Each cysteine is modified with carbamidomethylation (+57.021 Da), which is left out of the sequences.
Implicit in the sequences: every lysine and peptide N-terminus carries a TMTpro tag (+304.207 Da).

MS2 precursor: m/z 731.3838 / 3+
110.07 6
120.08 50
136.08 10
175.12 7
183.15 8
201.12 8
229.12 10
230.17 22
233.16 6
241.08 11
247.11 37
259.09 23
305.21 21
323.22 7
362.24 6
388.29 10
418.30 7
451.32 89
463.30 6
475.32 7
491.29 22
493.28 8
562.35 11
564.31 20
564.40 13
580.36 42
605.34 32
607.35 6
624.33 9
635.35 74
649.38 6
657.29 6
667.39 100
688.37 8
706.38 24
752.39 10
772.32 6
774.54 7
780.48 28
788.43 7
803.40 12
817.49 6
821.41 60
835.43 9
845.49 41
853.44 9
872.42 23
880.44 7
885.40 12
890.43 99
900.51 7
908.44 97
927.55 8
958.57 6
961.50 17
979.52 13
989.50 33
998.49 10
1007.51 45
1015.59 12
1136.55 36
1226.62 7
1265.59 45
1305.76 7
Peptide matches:
1) WNTDSVEEFLSEK, 99%
Mods: only the fixed ones
Monoisotopic mass: 2191.1294 Da
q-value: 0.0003
Protein's organism: Mus musculus
Observed mass: 2191.130 Da
Assignments: 120.08 [imm F], 201.12 [internal-LS], 229.12 [internal-VE], 241.08 [internal-EE-18], 259.09 [internal-EE], 305.21 [tag ion], 451.32 [y(1)], 463.30 [a(1)], 491.29 [b(1)], 562.35 [y(2)-18], 580.36 [y(2)], 605.34 [b(2)], 649.38 [y(3)-18], 667.39 [y(3)], 688.37 [b(3)-18], 706.38 [b(3)], 780.48 [y(4)], 803.40 [b(4)-18], 821.41 [b(4)], 880.44 [a(5)], 890.43 [b(5)-18], 908.44 [b(5)], 927.55 [y(5)], 979.52 [a(6)], 989.50 [b(6)-18], 1007.51 [b(6)], 1136.55 [b(7)], 1265.59 [b(8)]

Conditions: The biological source of the sample is Mus musculus. The protease used was trypsin. The spectra were recorded on Orbitrap Fusion Lumos.